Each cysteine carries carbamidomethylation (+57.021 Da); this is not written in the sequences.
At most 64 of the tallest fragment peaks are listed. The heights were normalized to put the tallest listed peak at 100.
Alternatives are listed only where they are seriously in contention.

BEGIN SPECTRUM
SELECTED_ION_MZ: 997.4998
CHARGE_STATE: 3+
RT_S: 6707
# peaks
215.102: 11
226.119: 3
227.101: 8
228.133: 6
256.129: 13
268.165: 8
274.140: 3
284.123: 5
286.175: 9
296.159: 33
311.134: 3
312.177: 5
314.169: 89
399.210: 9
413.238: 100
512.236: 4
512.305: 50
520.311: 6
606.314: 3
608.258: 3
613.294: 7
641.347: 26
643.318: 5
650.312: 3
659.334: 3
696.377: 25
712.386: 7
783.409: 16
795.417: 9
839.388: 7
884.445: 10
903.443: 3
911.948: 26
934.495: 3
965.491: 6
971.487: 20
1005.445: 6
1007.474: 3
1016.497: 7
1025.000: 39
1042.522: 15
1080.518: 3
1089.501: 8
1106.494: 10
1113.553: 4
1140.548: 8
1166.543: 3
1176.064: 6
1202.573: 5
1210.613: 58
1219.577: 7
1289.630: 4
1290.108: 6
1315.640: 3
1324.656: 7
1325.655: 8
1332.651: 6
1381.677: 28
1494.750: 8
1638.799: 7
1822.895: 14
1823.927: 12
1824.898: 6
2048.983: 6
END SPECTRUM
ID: (ac)-ATVVVEATEPEPSGSIGNPAASTSPSLSHR
Conf.: firm, 99%
PTMs: acetylation on the N-terminus
Monoisotopic mass: 2989.4629 Da
Error: +4.9 ppm
Intensity explained: 77%
Bonds covered: 20 of 29
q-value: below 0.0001
Species: Mus musculus
Precursor neutral mass: 2989.478 Da
Order taken from the database: A1-T2, T8-E9, P10-E11, P12-S13, G14-S15, S22-T23, P25-L27, H29-R30
Fragment matches:
- b2, 215.102
- internal-EP, 227.101
- a3, 286.175
- b3-H2O, 296.159
- y2, 312.177
- b3, 314.169
- y3, 399.210
- b4, 413.238
- b5, 512.305
- b6, 641.347
- y6, 696.377
- b7, 712.386
- y7, 783.409
- b8-H2O, 795.417
- y19-NH3^2, 903.443
- y19^2, 911.948
- y9, 971.487
- y21^2, 1025.000
- y10, 1042.522
- y22-H2O^2, 1080.518
- y11, 1113.553
- y12, 1210.613
- y13, 1324.656
- y13 13C, 1325.655
- y14, 1381.677
- y15, 1494.750
- y17, 1638.799
- y19, 1822.895
- y21, 2048.983

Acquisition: Sample source (organism): Mus musculus. Sample details: treatment: proximity labeling with Lamp1 bait. Cleavage enzyme: trypsin. Fragmentation was carried out by HCD, with Q Exactive as the instrument.